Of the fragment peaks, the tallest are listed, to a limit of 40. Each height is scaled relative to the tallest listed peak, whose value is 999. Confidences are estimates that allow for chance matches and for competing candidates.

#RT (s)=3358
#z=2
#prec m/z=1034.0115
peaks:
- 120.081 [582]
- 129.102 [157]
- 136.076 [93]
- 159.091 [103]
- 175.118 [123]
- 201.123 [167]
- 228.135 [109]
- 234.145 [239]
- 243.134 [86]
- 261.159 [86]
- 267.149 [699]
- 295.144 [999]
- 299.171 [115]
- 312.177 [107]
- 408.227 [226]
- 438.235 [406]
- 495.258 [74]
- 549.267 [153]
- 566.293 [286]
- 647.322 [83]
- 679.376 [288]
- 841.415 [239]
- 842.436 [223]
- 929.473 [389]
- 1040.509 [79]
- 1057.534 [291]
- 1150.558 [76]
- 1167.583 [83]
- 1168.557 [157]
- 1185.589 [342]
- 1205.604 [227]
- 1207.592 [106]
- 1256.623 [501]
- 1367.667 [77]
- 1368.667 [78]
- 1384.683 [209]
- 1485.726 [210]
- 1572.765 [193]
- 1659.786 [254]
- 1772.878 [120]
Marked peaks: 234.145 -> y2 +SK, 438.235 -> y4 +GF, 566.293 -> y5 +Q, 679.376 -> y6 +L, 842.436 -> y7 +Y, 929.473 -> y8 +S, 1057.534 -> y9 +Q, 1185.589 -> y10 +Q, 1256.623 -> y11 +A, 1384.683 -> y12 +Q, 1485.726 -> y13 +T, 1572.765 -> y14 +S, 1659.786 -> y15 +S, 1772.878 -> y16 +L, 295.144 -> b2 +FF, 408.227 -> b3 +L, 495.258 -> b4 +S, 129.102 -> y1-H2O, 549.267 -> y5-NH3, 1040.509 -> y9-NH3, 1167.583 -> y10-H2O, 1168.557 -> y10-NH3, 1367.667 -> y12-NH3, 267.149 -> a2, 201.123 -> internal-LS, 261.159 -> internal-FL, 299.171 -> internal-LQG, 120.081 -> imm F, 136.076 -> imm Y, 1368.667 -> y12-NH3+i
Best candidate: FFLSSTQAQQSYLQGFSK, almost certain, 99%
Mods: none; Formula: C95H139N23O29; Precursor mass error: -1.2 ppm; Intensity explained: 86%; Bonds covered: 14 of 17; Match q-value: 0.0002; Measured neutral mass: 2066.008 Da; Cleavage: one end was not made by the enzyme; Residues the ladder does not order: G15-F16, S17-K18

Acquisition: Recorded for this sample: organism: Glycine max; material: soybean protein isolate; extract: alkaline extraction, acid precipitation, soluble at pH 7.2, ultrafiltration 3 kDa. The peptides result from digestion with trypsin. Acquisition: HCD on Orbitrap Exploris 480.